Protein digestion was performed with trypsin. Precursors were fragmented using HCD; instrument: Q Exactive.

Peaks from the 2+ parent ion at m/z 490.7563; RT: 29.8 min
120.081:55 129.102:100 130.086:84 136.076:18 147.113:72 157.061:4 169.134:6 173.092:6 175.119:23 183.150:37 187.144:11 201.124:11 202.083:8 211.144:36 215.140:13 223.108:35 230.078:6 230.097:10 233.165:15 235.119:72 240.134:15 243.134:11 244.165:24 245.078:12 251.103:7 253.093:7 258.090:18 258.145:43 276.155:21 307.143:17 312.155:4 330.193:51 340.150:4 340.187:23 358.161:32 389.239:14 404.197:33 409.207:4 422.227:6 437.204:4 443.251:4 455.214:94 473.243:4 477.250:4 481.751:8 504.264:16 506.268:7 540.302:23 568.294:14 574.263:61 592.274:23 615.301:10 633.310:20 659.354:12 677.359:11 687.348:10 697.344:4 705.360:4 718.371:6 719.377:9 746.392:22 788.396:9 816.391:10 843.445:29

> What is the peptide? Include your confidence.
HPLEDIEK 0.99

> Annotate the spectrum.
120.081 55 ?
129.102 100 y1-H2O
130.086 84 y1-NH3
136.076 18 ?
147.113 72 y1
157.061 4 ?
169.134 6 ?
173.092 6 ?
175.119 23 ?
183.150 37 internal PL-CO
187.144 11 ?
201.124 11 ?
202.083 8 ?
211.144 36 internal PL
215.140 13 internal LE-CO
223.108 35 ?
230.078 6 ?
230.097 10 ?
233.165 15 ?
235.119 72 b2
240.134 15 ?
243.134 11 internal LE
244.165 24 ?
245.078 12 internal ED
251.103 7 ?
253.093 7 ?
258.090 18 ?
258.145 43 y2-H2O
276.155 21 y2
307.143 17 ?
312.155 4 ?
330.193 51 b3-H2O
340.150 4 internal LED-H2O
340.187 23 internal PLE
358.161 32 internal LED
389.239 14 y3
404.197 33 ?
409.207 4 ?
422.227 6 y7^2+
437.204 4 ?
443.251 4 ?
455.214 94 internal PLED
473.243 4 ?
477.250 4 b4
481.751 8 precursor-H2O^2+
504.264 16 y4
506.268 7 ?
540.302 23 ?
568.294 14 ?
574.263 61 b5-H2O
592.274 23 b5
615.301 10 y5-H2O
633.310 20 y5
659.354 12 ?
677.359 11 a6
687.348 10 b6-H2O
697.344 4 internal PLEDIE
705.360 4 b6
718.371 6 ?
719.377 9 ?
746.392 22 y6
788.396 9 ?
816.391 10 b7-H2O
843.445 29 y7

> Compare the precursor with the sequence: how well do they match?
Expected m/z 490.7560; deviation +0.6 ppm.